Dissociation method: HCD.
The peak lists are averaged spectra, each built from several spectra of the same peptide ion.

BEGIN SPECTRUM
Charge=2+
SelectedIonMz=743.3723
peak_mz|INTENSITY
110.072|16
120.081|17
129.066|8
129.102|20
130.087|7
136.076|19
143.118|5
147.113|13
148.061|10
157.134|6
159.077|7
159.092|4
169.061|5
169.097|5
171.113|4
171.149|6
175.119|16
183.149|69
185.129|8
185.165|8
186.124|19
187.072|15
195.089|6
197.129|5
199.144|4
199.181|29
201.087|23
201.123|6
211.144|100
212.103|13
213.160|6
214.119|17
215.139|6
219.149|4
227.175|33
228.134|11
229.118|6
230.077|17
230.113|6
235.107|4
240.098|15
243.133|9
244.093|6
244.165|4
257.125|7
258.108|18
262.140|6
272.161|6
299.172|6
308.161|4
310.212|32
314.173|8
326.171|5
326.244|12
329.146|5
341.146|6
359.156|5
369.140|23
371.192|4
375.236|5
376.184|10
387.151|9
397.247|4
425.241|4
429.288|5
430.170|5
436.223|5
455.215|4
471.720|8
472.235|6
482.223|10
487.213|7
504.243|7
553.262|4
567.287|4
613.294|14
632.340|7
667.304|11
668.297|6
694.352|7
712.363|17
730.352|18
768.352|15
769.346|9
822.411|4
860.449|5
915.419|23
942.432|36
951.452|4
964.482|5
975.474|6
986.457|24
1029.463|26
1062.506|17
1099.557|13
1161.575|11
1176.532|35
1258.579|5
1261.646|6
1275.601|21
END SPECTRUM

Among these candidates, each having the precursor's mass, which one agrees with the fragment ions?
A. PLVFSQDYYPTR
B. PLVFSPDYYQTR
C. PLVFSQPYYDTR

It is B, PLVFSPDYYQTR. Ion matches (b and y): 8 for A, 10 for B and 8 for C.

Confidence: confident
Matched peaks:
y1+ 175.119
y4+ 567.287
y5+ 730.352
y7+ 942.432
y7++ 471.720
y8+ 1029.463
y9+ 1176.532
y10+ 1275.601
b2+ 211.144
b3+ 310.212
y10-NH3+ 1258.579
a2+ 183.149
imm(F) 120.081
imm(Y) 136.076